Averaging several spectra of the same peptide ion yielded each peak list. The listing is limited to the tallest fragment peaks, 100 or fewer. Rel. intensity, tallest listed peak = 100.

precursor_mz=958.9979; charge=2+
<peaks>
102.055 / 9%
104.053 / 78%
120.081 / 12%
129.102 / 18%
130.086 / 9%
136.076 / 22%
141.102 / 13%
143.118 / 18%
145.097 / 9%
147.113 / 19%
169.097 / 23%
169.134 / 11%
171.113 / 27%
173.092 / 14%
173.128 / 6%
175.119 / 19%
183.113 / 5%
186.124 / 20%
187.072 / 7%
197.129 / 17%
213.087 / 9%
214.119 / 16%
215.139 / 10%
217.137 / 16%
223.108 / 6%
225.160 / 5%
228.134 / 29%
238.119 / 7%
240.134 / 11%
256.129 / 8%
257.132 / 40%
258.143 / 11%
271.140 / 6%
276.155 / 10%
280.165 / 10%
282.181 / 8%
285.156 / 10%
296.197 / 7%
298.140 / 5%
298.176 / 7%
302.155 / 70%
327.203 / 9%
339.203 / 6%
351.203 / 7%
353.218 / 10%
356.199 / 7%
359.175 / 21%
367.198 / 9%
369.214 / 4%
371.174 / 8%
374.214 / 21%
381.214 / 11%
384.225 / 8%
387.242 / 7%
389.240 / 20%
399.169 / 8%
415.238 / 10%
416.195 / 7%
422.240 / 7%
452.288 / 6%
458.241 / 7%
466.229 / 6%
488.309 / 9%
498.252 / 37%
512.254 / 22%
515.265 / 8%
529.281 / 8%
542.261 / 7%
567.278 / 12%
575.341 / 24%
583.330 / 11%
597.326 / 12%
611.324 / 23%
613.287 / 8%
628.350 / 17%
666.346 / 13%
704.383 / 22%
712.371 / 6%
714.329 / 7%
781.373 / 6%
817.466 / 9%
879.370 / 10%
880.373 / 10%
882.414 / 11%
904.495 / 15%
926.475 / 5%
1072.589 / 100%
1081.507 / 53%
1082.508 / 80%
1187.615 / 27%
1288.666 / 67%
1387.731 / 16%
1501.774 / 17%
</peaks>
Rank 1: GLMLN(+0.98)VTDPASIESVLEK
Confidence: very high, 99%
Mods: deamidation on N5
Molecular formula: C83H141N19O30S
Monoisotopic mass: 1915.9812 Da
Backbone bonds with an ion: 15 of 17
Protein match: 3-oxoacyl-[acyl-carrier-protein] reductase FabG (fabG, P0AEK2)
Annotation:
102.06: imm(E)
104.05: imm(M)
129.10: y_1-H2O
130.09: y_1-NH3
141.10: int(PA-CO)
143.12: a_2
147.11: y_1
169.10: int(PA)
171.11: b_2
213.09: int(DP)
238.12: int(PAS-H2O)
256.13: int(PAS)
258.14: y_2-H2O
276.16: y_2
302.16: b_3
369.21: int(PASI)
387.24: a_4
389.24: y_3
415.24: b_4
488.31: y_4
498.25: int(PASIE)
512.25: b_5-H2O
575.34: y_5
611.32: b_6-H2O
704.38: y_6
712.37: b_7-H2O
817.47: y_7
904.50: y_8
1072.59: y_10
1187.62: y_11
1288.67: y_12
1387.73: y_13

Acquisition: Species: Escherichia coli. Method used for fragmentation: HCD.